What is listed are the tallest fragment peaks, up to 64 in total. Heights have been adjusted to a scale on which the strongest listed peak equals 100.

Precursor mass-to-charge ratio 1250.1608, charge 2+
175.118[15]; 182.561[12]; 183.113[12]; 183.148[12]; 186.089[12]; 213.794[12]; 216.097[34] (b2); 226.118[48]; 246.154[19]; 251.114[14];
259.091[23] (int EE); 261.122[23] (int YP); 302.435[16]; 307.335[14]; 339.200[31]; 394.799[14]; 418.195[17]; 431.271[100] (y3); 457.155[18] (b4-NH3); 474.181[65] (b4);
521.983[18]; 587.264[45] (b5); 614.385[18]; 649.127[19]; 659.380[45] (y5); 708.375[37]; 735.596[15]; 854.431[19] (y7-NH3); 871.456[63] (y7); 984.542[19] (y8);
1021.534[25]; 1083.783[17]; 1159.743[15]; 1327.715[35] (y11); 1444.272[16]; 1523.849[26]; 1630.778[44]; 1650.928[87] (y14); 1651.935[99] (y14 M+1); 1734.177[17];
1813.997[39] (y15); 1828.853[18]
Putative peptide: NTEELVYPLLSE(me)IIPDLDQRK
Certainty: good
Precursor mass error: -7.9 ppm | Share of listed intensity explained: 57% | Protein's organism: Flavobacterium johnsoniae | Residues the ladder does not order: N1-T2, P8-L10, S11-I13, P15-D16, L17-D18, Q19-K21

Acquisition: Species sampled: Flavobacterium johnsoniae UW101. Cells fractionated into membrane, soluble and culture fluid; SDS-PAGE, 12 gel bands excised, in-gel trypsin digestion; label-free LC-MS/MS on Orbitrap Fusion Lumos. The protein sample was treated with trypsin for digestion. MS used: Orbitrap Fusion Lumos.